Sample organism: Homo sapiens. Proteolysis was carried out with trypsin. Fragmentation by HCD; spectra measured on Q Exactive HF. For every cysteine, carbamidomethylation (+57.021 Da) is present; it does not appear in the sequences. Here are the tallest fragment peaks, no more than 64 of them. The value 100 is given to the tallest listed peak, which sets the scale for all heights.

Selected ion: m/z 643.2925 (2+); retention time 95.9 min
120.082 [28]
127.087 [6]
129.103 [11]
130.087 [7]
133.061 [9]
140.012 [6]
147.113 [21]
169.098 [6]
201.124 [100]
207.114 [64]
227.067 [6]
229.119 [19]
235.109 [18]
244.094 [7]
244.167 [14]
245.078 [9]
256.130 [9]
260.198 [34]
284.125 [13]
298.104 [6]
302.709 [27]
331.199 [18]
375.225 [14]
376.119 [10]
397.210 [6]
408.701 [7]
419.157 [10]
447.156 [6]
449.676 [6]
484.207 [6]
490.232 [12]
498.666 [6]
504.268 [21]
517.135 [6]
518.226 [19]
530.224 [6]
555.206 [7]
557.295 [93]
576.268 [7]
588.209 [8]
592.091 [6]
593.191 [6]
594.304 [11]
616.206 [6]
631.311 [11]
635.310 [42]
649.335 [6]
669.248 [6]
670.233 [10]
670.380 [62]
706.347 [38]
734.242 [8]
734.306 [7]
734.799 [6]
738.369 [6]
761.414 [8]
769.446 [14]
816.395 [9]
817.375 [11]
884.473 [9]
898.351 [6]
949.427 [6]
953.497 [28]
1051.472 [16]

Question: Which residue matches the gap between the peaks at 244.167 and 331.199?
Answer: A gap of 87.032 fits serine (S), residue mass 87.032.

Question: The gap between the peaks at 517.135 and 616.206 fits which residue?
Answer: The spacing comes out at 99.071. That corresponds to valine (V), residue mass 99.068.

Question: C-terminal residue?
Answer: K = lysine.

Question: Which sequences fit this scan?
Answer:
* SFS[Phospho]DVLPESPK - almost certain

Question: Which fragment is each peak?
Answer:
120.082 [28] immonium F
127.087 [6] ?
129.103 [11] y1-H2O+
130.087 [7] y1-NH3+
133.061 [9] ?
140.012 [6] ?
147.113 [21] y1+
169.098 [6] ?
201.124 [100] ?
207.114 [64] a2+
227.067 [6] ?
229.119 [19] ?
235.109 [18] b2+
244.094 [7] ?
244.167 [14] y2+
245.078 [9] ?
256.130 [9] ?
260.198 [34] ?
284.125 [13] ?
298.104 [6] ?
302.709 [27] ?
331.199 [18] y3+
375.225 [14] ?
376.119 [10] ?
397.210 [6] ?
408.701 [7] ?
419.157 [10] b4-H3PO4+
447.156 [6] ?
449.676 [6] ?
484.207 [6] ?
490.232 [12] ?
498.666 [6] ?
504.268 [21] ?
517.135 [6] b4+
518.226 [19] b5-H3PO4+
530.224 [6] ?
555.206 [7] ?
557.295 [93] y5+
576.268 [7] ?
588.209 [8] a5+
592.091 [6] ?
593.191 [6] ?
594.304 [11] precursor-H3PO4++
616.206 [6] b5+
631.311 [11] b6-H3PO4+
635.310 [42] ?
649.335 [6] ?
669.248 [6] ?
670.233 [10] ?
670.380 [62] y6+
706.347 [38] ?
734.242 [8] ?
734.306 [7] ?
734.799 [6] ?
738.369 [6] ?
761.414 [8] ?
769.446 [14] y7+
816.395 [9] ?
817.375 [11] ?
884.473 [9] y8+
898.351 [6] ?
949.427 [6] ?
953.497 [28] y9-H3PO4+
1051.472 [16] y9+

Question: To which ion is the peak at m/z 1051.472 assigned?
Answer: The ion at m/z 1051.472 is y9+, corresponding to the last 9 residues (SDVLPESPK), charge 1+.